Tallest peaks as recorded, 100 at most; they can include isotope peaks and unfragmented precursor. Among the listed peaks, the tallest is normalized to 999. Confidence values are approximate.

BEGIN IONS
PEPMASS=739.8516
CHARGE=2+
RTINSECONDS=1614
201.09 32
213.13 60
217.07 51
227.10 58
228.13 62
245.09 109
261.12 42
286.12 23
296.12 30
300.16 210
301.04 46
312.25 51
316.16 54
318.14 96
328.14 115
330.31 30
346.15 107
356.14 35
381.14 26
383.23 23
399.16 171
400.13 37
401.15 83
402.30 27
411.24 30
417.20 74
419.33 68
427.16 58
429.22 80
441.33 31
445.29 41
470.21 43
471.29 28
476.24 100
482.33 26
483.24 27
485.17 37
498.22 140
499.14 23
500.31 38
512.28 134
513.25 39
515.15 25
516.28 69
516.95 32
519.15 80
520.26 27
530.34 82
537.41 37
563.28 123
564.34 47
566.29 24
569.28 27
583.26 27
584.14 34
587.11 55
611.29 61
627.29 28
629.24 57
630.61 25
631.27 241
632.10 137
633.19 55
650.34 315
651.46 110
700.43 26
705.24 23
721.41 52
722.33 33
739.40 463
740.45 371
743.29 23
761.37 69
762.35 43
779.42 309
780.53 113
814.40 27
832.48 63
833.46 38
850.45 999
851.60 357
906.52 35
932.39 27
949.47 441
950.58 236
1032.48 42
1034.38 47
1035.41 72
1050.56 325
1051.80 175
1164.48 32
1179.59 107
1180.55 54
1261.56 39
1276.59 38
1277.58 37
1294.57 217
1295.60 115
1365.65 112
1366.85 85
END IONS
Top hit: IADETVAESSGTGNK (0.99)
Calculated monoisotopic mass: 1477.6896 Da | Share of listed intensity explained: 54% | Precursor neutral mass: 1477.689 Da | Peptide ends: one end was not made by the enzyme | Order not shown by the fragments: N14-K15
Ions assigned: 261.12 -> y2, 300.16 -> b3, 318.14 -> y3, 401.15 -> a4 or y4-H2O, 411.24 -> b4-H2O, 419.33 -> y4, 429.22 -> b4, 476.24 -> y5, 512.28 -> b5-H2O, 530.34 -> b5, 563.28 -> y6, 564.34 -> y6 iso1, 611.29 -> b6-H2O, 650.34 -> y7, 651.46 -> y7 iso1, 700.43 -> b7, 761.37 -> y8-H2O, 779.42 -> y8, 780.53 -> y8 iso1, 832.48 -> y9-H2O, 850.45 -> y9, 851.60 -> y9 iso1, 949.47 -> y10, 950.58 -> y10 iso1, 1050.56 -> y11, 1179.59 -> y12, 1180.55 -> y12 iso1, 1276.59 -> y13-H2O, 1294.57 -> y13, 1295.60 -> y13 iso1, 1365.65 -> y14

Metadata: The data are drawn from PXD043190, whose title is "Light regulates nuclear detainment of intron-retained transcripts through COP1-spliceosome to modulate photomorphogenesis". The sample originates from Arabidopsis thaliana. Sample conditions: genotype: DCS6 overexpression (YFP tag); treatment: immunoprecipitation bait DCS6 (YFP tag). Protein cleavage by trypsin. MS/MS on Orbitrap Fusion, fragmentation by HCD. Low-resolution MS/MS; allow 0.5 m/z on fragment masses.